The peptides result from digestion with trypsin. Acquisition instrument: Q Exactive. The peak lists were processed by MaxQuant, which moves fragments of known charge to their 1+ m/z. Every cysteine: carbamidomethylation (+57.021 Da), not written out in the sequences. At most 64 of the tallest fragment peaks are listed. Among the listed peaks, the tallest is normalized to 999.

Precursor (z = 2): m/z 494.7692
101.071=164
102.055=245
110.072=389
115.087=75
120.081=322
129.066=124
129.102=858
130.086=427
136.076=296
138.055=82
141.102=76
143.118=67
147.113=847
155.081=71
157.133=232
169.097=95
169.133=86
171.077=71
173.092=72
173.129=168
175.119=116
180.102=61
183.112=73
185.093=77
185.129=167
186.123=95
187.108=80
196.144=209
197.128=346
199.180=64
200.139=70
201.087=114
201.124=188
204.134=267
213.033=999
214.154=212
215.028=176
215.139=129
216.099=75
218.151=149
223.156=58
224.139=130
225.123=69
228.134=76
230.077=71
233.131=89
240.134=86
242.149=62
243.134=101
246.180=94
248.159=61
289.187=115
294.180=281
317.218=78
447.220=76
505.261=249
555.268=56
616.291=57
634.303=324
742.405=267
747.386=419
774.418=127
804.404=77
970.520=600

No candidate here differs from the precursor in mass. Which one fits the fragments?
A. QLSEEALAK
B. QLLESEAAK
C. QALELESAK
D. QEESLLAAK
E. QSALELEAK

Candidate B: QLLESEAAK. Matched fragment ions of the b and y series: 4 for A, 7 for B, 2 for C, 3 for D and 3 for E.

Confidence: almost certain
Identified fragments:
a1 101.071
imm E 102.055
y1-18 129.102
y1-17 130.086
y1 147.113
y2-18 200.139
y2-17 201.124
a2 214.154
y2 218.151
b2-18 224.139
b2-17 225.123
b2 242.149
y3 289.187
y5 505.261
y6-18 616.291
y6 634.303
y7 747.386